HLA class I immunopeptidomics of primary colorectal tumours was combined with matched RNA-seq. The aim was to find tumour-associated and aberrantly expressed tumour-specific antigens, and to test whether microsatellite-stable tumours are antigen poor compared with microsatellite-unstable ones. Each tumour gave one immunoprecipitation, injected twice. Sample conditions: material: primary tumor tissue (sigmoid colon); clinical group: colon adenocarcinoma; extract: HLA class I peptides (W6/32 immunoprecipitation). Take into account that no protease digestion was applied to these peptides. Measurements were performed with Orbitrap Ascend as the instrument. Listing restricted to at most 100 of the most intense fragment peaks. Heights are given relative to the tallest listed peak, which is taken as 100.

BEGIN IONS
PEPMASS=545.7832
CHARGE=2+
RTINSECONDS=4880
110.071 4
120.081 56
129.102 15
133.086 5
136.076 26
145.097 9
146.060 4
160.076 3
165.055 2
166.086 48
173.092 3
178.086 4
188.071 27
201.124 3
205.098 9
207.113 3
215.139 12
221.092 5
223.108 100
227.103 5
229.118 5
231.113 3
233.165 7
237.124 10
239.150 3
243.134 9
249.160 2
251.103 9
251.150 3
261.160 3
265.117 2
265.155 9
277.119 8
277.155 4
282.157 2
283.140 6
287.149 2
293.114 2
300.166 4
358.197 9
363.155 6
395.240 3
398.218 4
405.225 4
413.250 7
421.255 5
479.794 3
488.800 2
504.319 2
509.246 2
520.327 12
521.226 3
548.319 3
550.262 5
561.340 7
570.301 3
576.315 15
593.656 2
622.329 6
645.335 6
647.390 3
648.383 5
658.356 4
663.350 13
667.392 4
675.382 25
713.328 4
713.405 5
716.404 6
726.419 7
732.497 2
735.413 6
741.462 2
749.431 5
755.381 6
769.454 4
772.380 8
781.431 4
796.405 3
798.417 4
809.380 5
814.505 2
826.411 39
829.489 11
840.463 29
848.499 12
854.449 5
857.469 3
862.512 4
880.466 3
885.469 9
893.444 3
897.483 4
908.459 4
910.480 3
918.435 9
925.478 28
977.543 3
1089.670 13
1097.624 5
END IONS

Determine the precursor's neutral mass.
Neutral mass: 1089.552 Da; formula: (m/z − 1.00728) × 2.

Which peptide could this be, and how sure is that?
SYNGKLYVF (confident, 99%)

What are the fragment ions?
{"223.108": "a2", "120.081": "imm. F", "166.086": "y1", "826.411": "b7", "840.463": "y7", "925.478": "b8", "136.076": "imm. Y", "663.350": "b6", "251.103": "b2", "265.155": "y2", "726.419": "y6", "413.250": "internal-NGKL", "645.335": "b6-18", "550.262": "b5", "809.380": "b7-17", "798.417": "a7", "300.166": "internal-NGK", "897.483": "a8", "908.459": "b8-17", "277.155": "internal-LY", "249.160": "internal-LY-28", "504.319": "internal-KLYV"}
Further peaks fit a co-eluting peptide: TAFLHPEEF (2+, m/z 545.76): b2 173.092, y4 521.226, b5 570.301, b7 796.405, y7 918.435